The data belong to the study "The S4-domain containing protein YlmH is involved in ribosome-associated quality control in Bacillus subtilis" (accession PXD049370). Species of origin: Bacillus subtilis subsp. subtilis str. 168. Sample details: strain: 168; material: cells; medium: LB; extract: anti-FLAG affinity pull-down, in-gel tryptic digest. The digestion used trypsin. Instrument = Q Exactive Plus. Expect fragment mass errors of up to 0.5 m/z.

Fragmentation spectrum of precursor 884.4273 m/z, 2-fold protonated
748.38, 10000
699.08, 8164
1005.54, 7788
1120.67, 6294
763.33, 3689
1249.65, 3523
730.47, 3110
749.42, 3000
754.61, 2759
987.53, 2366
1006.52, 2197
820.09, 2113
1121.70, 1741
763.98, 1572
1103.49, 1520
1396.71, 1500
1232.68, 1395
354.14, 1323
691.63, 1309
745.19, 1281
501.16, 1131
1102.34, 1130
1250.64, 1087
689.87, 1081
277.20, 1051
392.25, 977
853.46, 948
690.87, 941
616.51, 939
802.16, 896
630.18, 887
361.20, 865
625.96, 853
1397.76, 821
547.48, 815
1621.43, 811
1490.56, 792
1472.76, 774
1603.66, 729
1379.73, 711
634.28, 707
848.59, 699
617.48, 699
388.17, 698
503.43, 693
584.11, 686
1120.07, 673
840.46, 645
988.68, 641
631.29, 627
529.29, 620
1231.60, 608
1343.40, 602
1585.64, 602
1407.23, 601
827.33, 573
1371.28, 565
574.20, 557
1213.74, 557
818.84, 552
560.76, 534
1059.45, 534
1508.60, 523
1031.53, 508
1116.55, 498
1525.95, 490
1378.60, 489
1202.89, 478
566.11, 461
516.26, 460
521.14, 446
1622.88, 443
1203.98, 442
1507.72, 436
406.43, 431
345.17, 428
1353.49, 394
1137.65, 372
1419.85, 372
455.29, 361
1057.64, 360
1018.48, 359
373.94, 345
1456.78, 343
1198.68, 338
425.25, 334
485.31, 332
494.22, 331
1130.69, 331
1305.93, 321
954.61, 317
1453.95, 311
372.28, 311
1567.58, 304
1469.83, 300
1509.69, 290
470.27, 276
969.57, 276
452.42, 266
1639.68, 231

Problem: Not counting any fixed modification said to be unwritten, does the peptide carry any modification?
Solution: No reportable modification.

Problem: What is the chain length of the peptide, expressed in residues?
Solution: Residue count: 15.

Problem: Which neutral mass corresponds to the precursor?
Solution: Take the m/z, subtract 1.00728, multiply what remains by 2, and you get 1766.840 Da.

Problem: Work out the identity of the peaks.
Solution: y7 = 748.38, y12²⁺ = 699.08, y9 = 1005.54, y10 = 1120.67, b6 = 763.33, y11 = 1249.65, y7 iso1 = 749.42, y9-H2O = 987.53, y9 iso1 = 1006.52, y14²⁺ = 820.09, y10 iso1 = 1121.70, y10-NH3 = 1103.49, y12 = 1396.71, y11-NH3 = 1232.68, b3-H2O = 354.14, b6-H2O = 745.19, b4-H2O = 501.16, y11 iso1 = 1250.64, y12-H2O²⁺ = 689.87, y11-H2O²⁺ or y5-H2O = 616.51, b5-H2O = 630.18, y3 = 361.20, y12 iso1 = 1397.76, y4 = 547.48, b14-H2O = 1603.66, y5 = 634.28, y9²⁺ = 503.43, y9-H2O iso1 = 988.68, y4-H2O = 529.29, y11-H2O = 1231.60, b9-H2O = 1059.45, b13 = 1508.60, b10-H2O = 1116.55, y12-H2O = 1378.60, y13-H2O = 1507.72, b3 = 372.28, b13 iso1 = 1509.69

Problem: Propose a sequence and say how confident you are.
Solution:
- ELEFEDEKGGSWTLK (firm)

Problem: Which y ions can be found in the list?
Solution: y3, y4, y5, y7, y9, y10, y11, y12 and y14.